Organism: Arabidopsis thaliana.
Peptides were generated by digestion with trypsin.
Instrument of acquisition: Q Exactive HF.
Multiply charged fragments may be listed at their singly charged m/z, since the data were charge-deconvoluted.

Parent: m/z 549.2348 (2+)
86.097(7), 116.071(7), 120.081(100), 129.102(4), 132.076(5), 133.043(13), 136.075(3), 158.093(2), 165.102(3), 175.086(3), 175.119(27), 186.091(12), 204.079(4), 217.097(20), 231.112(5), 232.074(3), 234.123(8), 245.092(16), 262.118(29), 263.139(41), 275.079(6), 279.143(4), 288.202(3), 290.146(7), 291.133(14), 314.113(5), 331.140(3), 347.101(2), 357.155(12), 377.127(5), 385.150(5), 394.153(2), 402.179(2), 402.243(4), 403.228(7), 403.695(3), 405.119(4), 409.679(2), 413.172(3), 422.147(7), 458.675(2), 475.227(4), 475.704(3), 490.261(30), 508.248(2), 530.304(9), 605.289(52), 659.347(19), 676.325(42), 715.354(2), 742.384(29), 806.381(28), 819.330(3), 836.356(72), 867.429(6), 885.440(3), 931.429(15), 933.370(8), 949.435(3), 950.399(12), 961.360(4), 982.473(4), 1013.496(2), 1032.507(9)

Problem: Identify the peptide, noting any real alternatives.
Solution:
- FNC(cam)ADSLDR [90%]

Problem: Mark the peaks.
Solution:
- 86.097: imm(L/I)
- 120.081: imm(F)
- 133.043: imm(C(cam))
- 158.093: y1-NH3
- 175.119: y1
- 204.079: internal C(cam)A-CO
- 232.074: internal C(cam)A
- 234.123: a2
- 245.092: b2-NH3
- 262.118: b2
- 275.079: internal NC(cam)
- 290.146: y2
- 347.101: internal C(cam)AD
- 394.153: a3
- 403.228: y3
- 405.119: b3-NH3
- 409.679: y7-H2O++
- 422.147: b3
- 475.704: y8++
- 490.261: y4
- 605.289: y5
- 676.325: y6
- 819.330: y7-NH3
- 836.356: y7
- 933.370: y8-NH3
- 950.399: y8

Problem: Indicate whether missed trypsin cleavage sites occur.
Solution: Zero missed sites.

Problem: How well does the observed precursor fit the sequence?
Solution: The mass error is -5.2 ppm, as the calculated m/z is 549.2377.

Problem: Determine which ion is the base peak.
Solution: m/z 120.081, ion imm(F), the immonium ion of phenylalanine.

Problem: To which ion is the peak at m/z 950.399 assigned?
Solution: m/z 950.399 is due to y8, that is, the last 8 residues (NCADSLDR), charge 1+.